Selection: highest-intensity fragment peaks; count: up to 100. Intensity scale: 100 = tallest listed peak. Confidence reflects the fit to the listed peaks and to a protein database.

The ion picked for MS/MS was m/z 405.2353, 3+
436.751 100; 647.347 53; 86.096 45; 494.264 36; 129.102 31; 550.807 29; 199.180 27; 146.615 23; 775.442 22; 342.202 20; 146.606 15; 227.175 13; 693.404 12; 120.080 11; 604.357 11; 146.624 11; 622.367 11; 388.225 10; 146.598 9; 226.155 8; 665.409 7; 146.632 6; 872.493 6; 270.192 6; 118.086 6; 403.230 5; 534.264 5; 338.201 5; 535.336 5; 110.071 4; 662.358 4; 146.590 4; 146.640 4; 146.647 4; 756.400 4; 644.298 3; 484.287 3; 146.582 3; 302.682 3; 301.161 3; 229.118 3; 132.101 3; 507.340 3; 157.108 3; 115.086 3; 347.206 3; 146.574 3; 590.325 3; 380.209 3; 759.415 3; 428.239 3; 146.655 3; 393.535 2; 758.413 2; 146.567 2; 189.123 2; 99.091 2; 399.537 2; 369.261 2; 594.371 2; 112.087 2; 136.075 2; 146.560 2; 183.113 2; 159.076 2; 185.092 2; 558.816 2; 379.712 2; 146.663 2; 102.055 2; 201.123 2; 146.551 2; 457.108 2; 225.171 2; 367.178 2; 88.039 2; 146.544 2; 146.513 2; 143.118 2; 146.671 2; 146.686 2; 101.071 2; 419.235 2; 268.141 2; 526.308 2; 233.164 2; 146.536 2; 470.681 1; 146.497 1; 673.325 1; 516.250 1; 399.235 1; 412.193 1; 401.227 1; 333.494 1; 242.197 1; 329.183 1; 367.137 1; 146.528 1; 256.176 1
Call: LLDPKGSRQSL
Confidence: 99%
Other possibilities: n/a
Molecular formula: C52H92N16O17; Mass error: +1.2 ppm; Cleavages seen: 7 of 10; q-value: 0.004; Protein match: Kinesin-like protein KIF13A (KIF13A, Q9H1H9); Location: 160-170; Protein's organism: Homo sapiens; Order not fixed by the main ion series: S7-S10
Marked peaks:
132.10 y1
590.33 y5
647.35 y6
775.44 y7
388.23 y7 2+
872.49 y8
436.75 y8 2+
494.26 y9 2+
550.81 y10 2+
227.18 b2
342.20 b3
201.12 y2-H2O
329.18 y3-H2O
758.41 y7-NH3
379.71 y7-NH3 2+
428.24 y8-NH3 2+
199.18 a2
399.24 prec-H2O 3+
226.16 PK internal
229.12 LD internal
301.16 GSR internal
526.31 PKGSR internal
86.10 immonium L/I
88.04 immonium D
101.07 immonium Q
112.09 immonium R-NH3

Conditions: The sample derives from Homo sapiens. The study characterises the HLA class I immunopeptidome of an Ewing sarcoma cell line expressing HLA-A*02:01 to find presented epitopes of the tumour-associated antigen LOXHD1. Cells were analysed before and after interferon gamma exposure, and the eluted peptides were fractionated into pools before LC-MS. Sample details: run type: fraction series; strain: SK-N-MC expressing HLA-A*02:01; material: cells; health: Ewing sarcoma; treatment: interferon gamma; dose: 100 IU/mL; time: 24 h; extract: HLA class I peptides (bb7.2 immunoprecipitation); fraction: 4. Note that the peptides were measured with no protease digestion. The peptide ions were fragmented by HCD; the mass spectrometer was Orbitrap Fusion.